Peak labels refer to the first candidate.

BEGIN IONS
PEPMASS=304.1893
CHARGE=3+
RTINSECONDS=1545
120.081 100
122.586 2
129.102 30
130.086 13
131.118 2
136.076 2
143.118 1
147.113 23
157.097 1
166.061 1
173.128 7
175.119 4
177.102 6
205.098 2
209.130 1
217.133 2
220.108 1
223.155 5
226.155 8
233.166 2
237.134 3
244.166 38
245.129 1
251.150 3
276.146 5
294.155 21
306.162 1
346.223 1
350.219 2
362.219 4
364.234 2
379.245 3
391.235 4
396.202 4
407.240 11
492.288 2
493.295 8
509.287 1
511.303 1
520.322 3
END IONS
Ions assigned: y1 = 147.113; y2 = 244.166; y2²⁺ = 122.586; y3 = 391.235; b2 = 157.097; b3 = 294.155; b4 = 407.240; b5 = 520.322; y1-NH3 = 130.086; y2-H2O = 226.155; b3-H2O = 276.146; a2 = 129.102; a4 = 379.245; internal FP-CO = 217.133; internal HI-CO = 223.155; internal VH = 237.134; internal FP = 245.129; internal HI = 251.150; internal VHI = 350.219; internal HIL = 364.234; internal HILF = 511.303; Imm-F = 120.081
First choice: GVHILFPK [99%]
Mods: none; Calculated monoisotopic mass: 909.5436 Da; Precursor error: +2.7 ppm; Backbone bonds with an ion: 6 of 7; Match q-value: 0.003; Neutral mass: 909.546 Da; Peptide ends: one end was not made by the enzyme; Order not shown by the fragments: G1-V2

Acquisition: Digestion of the proteins employed trypsin. For these measurements the instrument was Q Exactive HF and fragmentation was done by HCD.